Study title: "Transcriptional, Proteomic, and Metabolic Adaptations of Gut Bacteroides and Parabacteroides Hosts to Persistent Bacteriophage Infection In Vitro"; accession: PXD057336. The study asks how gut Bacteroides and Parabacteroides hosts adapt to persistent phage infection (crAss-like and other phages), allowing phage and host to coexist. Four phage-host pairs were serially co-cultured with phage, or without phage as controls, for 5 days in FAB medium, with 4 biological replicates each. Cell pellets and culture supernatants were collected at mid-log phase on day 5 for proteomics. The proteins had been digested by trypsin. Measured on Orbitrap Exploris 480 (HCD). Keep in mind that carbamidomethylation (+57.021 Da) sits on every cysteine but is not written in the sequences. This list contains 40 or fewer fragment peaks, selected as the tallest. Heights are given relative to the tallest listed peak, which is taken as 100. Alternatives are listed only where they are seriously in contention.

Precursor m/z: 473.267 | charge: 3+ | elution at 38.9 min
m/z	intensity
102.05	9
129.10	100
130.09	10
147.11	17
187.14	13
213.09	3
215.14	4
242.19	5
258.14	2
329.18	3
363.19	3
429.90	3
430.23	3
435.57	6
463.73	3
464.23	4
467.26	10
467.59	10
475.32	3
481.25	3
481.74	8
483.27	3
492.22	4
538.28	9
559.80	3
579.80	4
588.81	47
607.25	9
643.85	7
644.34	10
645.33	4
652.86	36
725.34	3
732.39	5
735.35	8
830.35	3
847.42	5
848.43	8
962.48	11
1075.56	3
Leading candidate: IKTLNLKDESEK, 99%
Share of listed intensity explained: 88%
Bond coverage: 10 of 11
Stretches of unproven order: S10-E11
What each peak is: 102.05 = imm E | 129.10 = y1-H2O | 130.09 = y1-NH3 | 147.11 = y1 | 187.14 = internal TL-CO | 215.14 = internal TL | 242.19 = b2 | 258.14 = y2-H2O | 329.18 = internal TLN | 363.19 = y3 | 435.57 = y11³⁺ | 467.26 = parent-H2O³⁺ | 467.59 = parent-NH3³⁺ | 481.74 = y8²⁺ | 492.22 = y4 | 538.28 = y9²⁺ | 579.80 = y10-H2O²⁺ | 588.81 = y10²⁺ | 607.25 = y5 | 643.85 = y11-H2O²⁺ | 644.34 = y11-NH3²⁺ | 652.86 = y11²⁺ | 735.35 = y6 | 848.43 = y7 | 962.48 = y8 | 1075.56 = y9